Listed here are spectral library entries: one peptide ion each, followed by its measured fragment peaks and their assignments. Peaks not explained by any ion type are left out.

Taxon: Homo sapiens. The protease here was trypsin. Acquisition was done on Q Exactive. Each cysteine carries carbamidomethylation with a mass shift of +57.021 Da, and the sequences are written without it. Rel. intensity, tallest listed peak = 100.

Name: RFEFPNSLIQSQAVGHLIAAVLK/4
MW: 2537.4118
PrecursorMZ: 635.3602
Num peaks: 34
101.0713 30 imm Q
110.0711 16 imm H
120.0808 39 imm F
129.1021 39 y1-H2O
130.0863 25 y1-NH3
147.1125 42 y1
212.1022 24 internal PN
216.0974 28 internal QS
260.1963 41 y2
287.1332 18 internal SQA
430.7043 39 b7-H2O++
433.2183 32 b3
439.7102 24 b7++
461.2951 14 y9++
501.3397 18 y5
546.3457 12 y11++
552.2899 19 a4
580.2865 100 b4
601.8664 13 y12-NH3++
614.4218 11 y6
653.8916 25 y13++
708.9178 18 y14-H2O++
709.4120 32 y14-NH3++
717.9274 16 y14++
774.4728 17 y15++
774.9677 19 y15++ 13C
791.3806 33 b6
850.4165 18 a7
860.4020 40 b7-H2O
878.4099 60 b7
921.5842 35 y9
974.4678 13 b8-NH3
1020.6434 10 y10
1091.6899 16 y11
Match probability: 99%